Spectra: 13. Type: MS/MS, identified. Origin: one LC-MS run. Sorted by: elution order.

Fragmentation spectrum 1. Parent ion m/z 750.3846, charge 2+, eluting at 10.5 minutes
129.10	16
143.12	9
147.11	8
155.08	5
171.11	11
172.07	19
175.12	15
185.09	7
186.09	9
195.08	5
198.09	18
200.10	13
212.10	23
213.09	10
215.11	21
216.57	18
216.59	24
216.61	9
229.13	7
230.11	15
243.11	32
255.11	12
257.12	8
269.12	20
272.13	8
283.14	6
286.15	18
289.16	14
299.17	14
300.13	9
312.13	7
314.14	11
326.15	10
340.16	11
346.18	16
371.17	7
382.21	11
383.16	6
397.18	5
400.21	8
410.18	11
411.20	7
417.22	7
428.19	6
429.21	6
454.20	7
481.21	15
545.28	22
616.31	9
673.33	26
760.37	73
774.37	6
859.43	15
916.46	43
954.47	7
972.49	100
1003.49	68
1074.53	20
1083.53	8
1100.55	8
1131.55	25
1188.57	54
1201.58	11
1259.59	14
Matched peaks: a2 (143.12); b2 (171.11); y1 (175.12); y2-NH3 (272.13); y2 (289.16); b3 (299.17); b4-H2O (382.21); b4 (400.21); y8-H2O++ (429.21); y7 (774.37); y9-H2O (954.47); y9 (972.49); y10-NH3 (1083.53); y10 (1100.55); y11 (1201.58)
Putative IDs:
1) VAQTQPTGSNNINR	0.99
Theoretical neutral mass: 1498.7488 Da
Precursor neutral mass: 1498.755 Da

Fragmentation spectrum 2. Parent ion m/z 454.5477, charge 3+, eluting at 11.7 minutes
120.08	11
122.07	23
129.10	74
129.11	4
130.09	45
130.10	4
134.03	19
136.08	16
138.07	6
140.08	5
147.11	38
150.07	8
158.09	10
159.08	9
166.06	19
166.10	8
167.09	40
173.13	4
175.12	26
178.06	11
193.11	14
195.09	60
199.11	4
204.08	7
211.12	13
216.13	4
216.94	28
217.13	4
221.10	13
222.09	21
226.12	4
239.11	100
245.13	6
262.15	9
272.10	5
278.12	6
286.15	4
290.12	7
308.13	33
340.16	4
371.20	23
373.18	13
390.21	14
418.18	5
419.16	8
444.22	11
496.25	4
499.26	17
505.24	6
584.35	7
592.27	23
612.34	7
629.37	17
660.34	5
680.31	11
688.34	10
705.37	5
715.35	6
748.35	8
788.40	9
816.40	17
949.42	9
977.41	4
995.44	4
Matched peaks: immonium F (120.08); y1-H2O (129.10); immonium R (129.11); y1-NH3 (130.09); y1 (147.11); a2 (211.12); b2-H2O (221.10); b2 (239.11); y2-H2O (290.12); y2 (308.13); b3 (340.16); internal PFQ (373.18); y3-H2O (418.18); y3-NH3 (419.16); internal TGER (444.22); y5 (680.31)
Putative IDs:
1) THTGERPFQC[+58.0055]K	0.90
Precursor neutral mass: 1360.621 Da

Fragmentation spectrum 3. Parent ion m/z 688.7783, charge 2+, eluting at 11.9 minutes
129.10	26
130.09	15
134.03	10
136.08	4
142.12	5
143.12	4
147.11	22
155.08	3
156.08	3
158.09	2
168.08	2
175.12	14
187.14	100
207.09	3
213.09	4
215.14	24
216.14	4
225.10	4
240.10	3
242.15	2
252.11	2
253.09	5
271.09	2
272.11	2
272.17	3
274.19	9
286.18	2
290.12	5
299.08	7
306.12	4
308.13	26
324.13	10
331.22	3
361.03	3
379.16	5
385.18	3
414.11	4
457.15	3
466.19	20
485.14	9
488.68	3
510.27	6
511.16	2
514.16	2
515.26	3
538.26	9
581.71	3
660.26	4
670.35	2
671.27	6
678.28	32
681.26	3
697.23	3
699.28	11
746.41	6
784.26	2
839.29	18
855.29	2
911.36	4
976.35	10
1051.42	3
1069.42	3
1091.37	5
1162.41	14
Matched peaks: y1-H2O (129.10); y1-NH3 (130.09); y1 (147.11); a2 (187.14); internal PD (213.09); b2 (215.14); internal DH-CO (225.10); internal DH (253.09); internal HC[+58.0055]-CO (271.09); b3 (286.18); y2-H2O (290.12); internal HC[+58.0055] (299.08); y2 (308.13); internal ADH (324.13); y3 (379.16); internal DHC[+58.0055] (414.11); y4 (466.19); internal ADHC[+58.0055] (485.14); y8++ (488.68); a5 (510.27); internal DHC[+58.0055]P (511.16); b5 (538.26); y10++ (581.71); y6-H2O (660.26); y6 (678.28); b6-H2O (681.26); b6 (699.28); y7 (839.29); b8 (911.36); y8 (976.35); b10-H2O (1051.42); b10 (1069.42); y9 (1091.37); y10 (1162.41)
Putative IDs:
1) TIADHC[+58.0055]PDSAC[+58.0055]K	0.90
Precursor neutral mass: 1375.542 Da

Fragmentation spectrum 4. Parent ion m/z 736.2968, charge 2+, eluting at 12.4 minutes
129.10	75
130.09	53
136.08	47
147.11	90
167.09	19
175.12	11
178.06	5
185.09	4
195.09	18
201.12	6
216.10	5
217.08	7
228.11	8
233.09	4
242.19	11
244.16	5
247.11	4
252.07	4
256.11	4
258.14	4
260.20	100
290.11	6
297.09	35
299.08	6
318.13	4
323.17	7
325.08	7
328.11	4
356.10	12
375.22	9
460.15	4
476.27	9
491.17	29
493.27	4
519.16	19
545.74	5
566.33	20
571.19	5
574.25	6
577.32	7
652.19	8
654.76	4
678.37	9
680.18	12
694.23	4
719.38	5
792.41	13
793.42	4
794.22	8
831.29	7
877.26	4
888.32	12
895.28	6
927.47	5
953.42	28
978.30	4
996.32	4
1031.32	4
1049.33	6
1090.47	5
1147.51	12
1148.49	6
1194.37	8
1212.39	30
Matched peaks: y1-H2O (129.10); y1-NH3 (130.09); immonium Y (136.08); y1 (147.11); internal GH-CO (167.09); internal GH (195.09); internal NT (216.10); internal TD (217.08); y2-H2O (242.19); y2 (260.20); a2 (297.09); internal HC[+58.0055] (299.08); internal TTD (318.13); b2 (325.08); internal C[+58.0055]GH (356.10); y3 (375.22); y4 (476.27); a4 (491.17); b4 (519.16); y9++ (545.74); y10++ (574.25); y5 (577.32); a5 (652.19); y11++ (654.76); y6 (678.37); b5 (680.18); y7 (792.41); b6 (794.22); b7-H2O (877.26); b7 (895.28); y8 (953.42); b8-H2O (978.30); b8 (996.32); y9 (1090.47); y10 (1147.51); b10-H2O (1194.37); b10 (1212.39)
Putative IDs:
1) YC[+58.0055]GHC[+58.0055]NTTTDIK	0.90
Precursor neutral mass: 1470.579 Da

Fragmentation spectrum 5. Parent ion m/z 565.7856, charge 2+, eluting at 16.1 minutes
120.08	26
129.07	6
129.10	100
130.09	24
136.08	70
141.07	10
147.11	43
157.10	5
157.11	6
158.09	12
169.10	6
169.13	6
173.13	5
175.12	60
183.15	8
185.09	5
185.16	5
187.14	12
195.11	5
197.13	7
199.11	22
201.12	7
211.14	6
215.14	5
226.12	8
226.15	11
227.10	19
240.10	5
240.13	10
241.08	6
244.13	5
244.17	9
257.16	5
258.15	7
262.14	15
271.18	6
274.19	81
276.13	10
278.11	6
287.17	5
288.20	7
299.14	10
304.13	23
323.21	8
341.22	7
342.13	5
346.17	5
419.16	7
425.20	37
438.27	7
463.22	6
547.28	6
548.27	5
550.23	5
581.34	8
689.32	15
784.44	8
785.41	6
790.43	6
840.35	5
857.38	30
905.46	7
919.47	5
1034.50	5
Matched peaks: y1-H2O (157.11); y1-NH3 (158.09); y1 (175.12); y2-NH3 (257.16); y2 (274.19); y4 (550.23); b5 (581.34); b7-NH3 (840.35); b7 (857.38)
Putative IDs:
1) RLVPDC[+58.0055]DVR	0.90
Precursor neutral mass: 1129.557 Da

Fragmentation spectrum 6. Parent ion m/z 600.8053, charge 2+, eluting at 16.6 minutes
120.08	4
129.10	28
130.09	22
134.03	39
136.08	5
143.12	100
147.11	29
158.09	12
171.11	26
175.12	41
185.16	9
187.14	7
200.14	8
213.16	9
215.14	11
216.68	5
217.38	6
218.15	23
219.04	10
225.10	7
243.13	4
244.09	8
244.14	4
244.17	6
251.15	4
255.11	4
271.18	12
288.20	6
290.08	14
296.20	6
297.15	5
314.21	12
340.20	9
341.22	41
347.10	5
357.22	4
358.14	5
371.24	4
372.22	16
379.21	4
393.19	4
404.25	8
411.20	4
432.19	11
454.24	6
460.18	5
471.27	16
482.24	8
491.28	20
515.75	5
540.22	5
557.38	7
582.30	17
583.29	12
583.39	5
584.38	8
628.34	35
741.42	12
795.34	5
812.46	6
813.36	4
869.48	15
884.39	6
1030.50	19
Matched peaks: y1-H2O (129.10); y1-NH3 (130.09); a2 (143.12); y1 (147.11); b2 (171.11); y2-H2O (200.14); y2 (218.15); internal C[+58.0055]G (219.04); internal HS (225.10); internal IH (251.15); internal C[+58.0055]GA (290.08); internal GAIH (379.21); y4 (404.25); internal HSSV (411.20); a5 (432.19); b5 (460.18); y5 (491.28); y10++ (515.75); y6 (628.34); y7 (741.42); y8 (812.46); y9 (869.48); b9 (884.39); y10 (1030.50)
Putative IDs:
1) GLC[+58.0055]GAIHSSVAK	0.90
Precursor neutral mass: 1199.596 Da

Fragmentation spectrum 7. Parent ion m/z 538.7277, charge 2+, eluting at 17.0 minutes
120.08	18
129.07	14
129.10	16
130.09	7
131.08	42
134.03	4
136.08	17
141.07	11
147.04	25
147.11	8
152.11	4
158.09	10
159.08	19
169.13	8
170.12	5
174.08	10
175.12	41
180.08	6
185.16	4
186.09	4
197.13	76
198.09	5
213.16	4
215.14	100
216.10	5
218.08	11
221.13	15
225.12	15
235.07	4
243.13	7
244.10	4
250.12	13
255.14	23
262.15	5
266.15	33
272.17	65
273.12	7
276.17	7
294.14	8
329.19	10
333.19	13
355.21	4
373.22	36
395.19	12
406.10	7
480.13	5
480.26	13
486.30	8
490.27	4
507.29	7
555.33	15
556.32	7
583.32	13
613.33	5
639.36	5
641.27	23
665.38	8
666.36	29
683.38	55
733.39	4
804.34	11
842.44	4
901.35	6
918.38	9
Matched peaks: immonium F (120.08); a2 (131.08); immonium Y (136.08); b2-H2O (141.07); y1-NH3 (158.09); b2 (159.08); y1 (175.12); y2 (262.15); b3 (273.12); y3 (333.19); y4 (480.26); y5 (641.27); y6 (804.34); y7-NH3 (901.35); y7 (918.38)
Putative IDs:
1) SANYC[+58.0055]FASR	0.90
Precursor neutral mass: 1075.441 Da

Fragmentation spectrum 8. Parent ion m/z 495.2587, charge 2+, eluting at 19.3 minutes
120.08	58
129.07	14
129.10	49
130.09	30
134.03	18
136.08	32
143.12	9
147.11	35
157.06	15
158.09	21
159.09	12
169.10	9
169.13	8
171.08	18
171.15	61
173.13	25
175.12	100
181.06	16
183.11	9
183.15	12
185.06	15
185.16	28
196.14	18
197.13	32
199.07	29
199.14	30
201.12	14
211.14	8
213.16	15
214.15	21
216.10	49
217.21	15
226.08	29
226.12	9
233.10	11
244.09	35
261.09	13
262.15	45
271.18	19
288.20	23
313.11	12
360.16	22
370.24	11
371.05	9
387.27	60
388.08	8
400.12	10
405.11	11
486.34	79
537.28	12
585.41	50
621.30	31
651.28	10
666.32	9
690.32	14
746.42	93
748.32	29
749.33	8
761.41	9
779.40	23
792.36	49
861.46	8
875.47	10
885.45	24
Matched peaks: y1-NH3 (158.09); y1 (175.12); a2 (216.10); b2-H2O (226.08); b2 (244.09); y2-NH3 (271.18); y2 (288.20); internal C[+58.0055]VV (360.16); y3-NH3 (370.24); y3 (387.27); b3-NH3 (388.08); b3 (405.11); y4 (486.34); y5 (585.41); y6 (746.42); y7 (875.47)
Putative IDs:
1) NEC[+58.0055]VVVIR	0.90
Precursor neutral mass: 988.503 Da

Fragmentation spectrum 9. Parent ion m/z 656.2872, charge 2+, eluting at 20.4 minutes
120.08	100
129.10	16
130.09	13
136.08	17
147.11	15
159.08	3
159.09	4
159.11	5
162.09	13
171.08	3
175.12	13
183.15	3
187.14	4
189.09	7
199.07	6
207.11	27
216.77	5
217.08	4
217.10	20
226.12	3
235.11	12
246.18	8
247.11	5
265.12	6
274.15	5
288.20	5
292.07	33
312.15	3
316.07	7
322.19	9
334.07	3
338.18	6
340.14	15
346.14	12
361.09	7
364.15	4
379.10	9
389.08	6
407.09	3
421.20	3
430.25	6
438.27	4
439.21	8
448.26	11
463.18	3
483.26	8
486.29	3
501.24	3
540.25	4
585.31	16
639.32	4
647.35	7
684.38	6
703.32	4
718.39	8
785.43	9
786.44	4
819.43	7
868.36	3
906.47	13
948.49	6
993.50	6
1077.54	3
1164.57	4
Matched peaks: immonium F (120.08); y1 (175.12); y2 (322.19); y7 (868.36)
Putative IDs:
1) QDSLAQC[+58.0055]ADFR	0.90
Precursor neutral mass: 1310.560 Da

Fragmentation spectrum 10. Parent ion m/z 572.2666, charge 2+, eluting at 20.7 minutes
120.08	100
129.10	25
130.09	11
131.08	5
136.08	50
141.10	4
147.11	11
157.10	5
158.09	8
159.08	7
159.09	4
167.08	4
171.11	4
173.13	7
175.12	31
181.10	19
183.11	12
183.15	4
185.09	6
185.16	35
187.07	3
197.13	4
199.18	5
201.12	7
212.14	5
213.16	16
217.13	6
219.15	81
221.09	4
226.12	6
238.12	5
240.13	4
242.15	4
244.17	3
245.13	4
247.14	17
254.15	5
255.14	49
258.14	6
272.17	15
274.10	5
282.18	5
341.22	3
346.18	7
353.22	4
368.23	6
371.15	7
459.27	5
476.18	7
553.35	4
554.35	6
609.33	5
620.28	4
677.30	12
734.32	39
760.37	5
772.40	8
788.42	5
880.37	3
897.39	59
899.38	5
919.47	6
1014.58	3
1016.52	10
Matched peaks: immonium F (120.08); immonium Y (136.08); y1-NH3 (158.09); internal LG (171.11); y1 (175.12); a2 (219.15); internal YG (221.09); b2 (247.14); y3 (346.18); y4 (459.27); y5 (620.28); y6 (677.30); y7 (734.32); y8-NH3 (880.37); y8 (897.39)
Putative IDs:
1) FVYGGC[+58.0055]LGNR	0.90
Precursor neutral mass: 1142.519 Da

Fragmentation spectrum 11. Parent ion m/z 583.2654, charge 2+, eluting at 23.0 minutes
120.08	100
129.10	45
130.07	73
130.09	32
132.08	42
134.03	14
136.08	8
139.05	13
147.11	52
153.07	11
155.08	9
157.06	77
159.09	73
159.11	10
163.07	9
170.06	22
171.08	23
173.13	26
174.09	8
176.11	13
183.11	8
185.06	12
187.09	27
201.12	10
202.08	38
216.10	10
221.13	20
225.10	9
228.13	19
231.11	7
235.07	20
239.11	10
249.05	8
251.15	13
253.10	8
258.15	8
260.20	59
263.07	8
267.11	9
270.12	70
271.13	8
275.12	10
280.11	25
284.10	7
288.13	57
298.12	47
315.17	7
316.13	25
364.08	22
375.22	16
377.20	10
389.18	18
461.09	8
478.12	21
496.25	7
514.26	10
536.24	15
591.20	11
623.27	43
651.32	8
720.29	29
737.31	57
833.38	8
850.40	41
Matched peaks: y1-H2O (129.10); y1-NH3 (130.09); y1 (147.11); immonium W (159.09); y2 (260.20); a2 (288.13); b2-H2O (298.12); internal LNS (315.17); b2 (316.13); internal SC[+58.0055]D (364.08); y3 (375.22); internal NSC[+58.0055]D (478.12); y4 (536.24); y5 (623.27); y6-NH3 (720.29); y6 (737.31); y7-NH3 (833.38); y7 (850.40)
Putative IDs:
1) EWLNSC[+58.0055]DLK	0.90
Precursor neutral mass: 1164.516 Da

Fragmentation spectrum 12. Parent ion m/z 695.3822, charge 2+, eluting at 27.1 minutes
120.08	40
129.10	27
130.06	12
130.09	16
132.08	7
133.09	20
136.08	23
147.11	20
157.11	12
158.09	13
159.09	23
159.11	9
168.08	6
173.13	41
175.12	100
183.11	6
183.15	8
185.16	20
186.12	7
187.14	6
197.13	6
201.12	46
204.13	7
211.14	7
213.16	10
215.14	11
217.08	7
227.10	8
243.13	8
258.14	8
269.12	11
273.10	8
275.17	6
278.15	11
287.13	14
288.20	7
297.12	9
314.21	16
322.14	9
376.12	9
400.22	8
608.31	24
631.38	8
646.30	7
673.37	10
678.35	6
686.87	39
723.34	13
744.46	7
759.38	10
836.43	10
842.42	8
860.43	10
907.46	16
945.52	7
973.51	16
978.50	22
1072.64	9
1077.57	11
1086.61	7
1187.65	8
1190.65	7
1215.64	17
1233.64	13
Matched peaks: y1-H2O (157.11); y1-NH3 (158.09); y1 (175.12); y2-NH3 (287.13); y3-NH3 (400.22); b10++ (608.31); y5 (631.38); b5 (646.30); prec-NH3++ (686.87); y6 (744.46); b6 (759.38); b7-H2O (842.42); b7 (860.43); a8 (945.52); b8 (973.51); y9 (1072.64); b9 (1086.61); b10 (1215.64); y10 (1233.64)
Putative IDs:
1) RC[+58.0055]NTLITLIER	0.90
Precursor neutral mass: 1388.750 Da

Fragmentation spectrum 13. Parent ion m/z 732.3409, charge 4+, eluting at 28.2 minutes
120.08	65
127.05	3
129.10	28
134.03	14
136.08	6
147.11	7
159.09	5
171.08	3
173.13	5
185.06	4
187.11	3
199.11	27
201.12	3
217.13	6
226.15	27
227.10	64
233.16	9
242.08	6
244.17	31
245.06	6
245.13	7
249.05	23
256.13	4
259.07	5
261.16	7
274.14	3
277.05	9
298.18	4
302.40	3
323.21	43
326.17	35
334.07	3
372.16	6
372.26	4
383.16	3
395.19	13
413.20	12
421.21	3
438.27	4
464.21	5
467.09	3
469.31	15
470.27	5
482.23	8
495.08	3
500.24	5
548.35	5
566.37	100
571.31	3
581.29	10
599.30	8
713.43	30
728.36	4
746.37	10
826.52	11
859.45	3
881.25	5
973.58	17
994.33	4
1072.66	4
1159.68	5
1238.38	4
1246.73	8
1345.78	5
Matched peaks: immonium F (120.08); y1-H2O (129.10); y1 (147.11); internal TV-CO (173.13); internal VS (187.11); internal PE-CO (199.11); internal TV (201.12); internal FP-CO (217.13); y2-H2O (226.15); internal PE (227.10); internal FI-CO (233.16); y2 (244.17); internal FP (245.13); a2 (249.05); internal VSS-H2O (256.13); internal PC[+58.0055] (259.07); internal FI (261.16); internal VSS (274.14); b2 (277.05); internal TVP (298.18); internal PPK (323.21); internal VPE (326.17); b3 (334.07); internal PC[+58.0055]I (372.16); y3 (372.26); internal PEVS (413.20); internal SSVF (421.21); a4 (467.09); y4 (469.31); internal FPPK (470.27); b4 (495.08); internal PEVSS (500.24); y5 (566.37); internal PEVSSV (599.30); y6 (713.43); y7 (826.52); b7 (881.25); y8 (973.58); b8 (994.33); y9 (1072.66); y10 (1159.68); b10-H2O (1238.38); y12 (1345.78)
Putative IDs:
1) DC[+58.0055]GC[+58.0055]KPC[+58.0055]IC[+58.0055]TVPEVSSVFIFPPKPK	0.90
Precursor neutral mass: 2925.334 Da

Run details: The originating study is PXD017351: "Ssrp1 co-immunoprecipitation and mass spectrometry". Sample: Mus musculus. Protease used: trypsin. Precursors were fragmented using HCD; instrument: Q Exactive.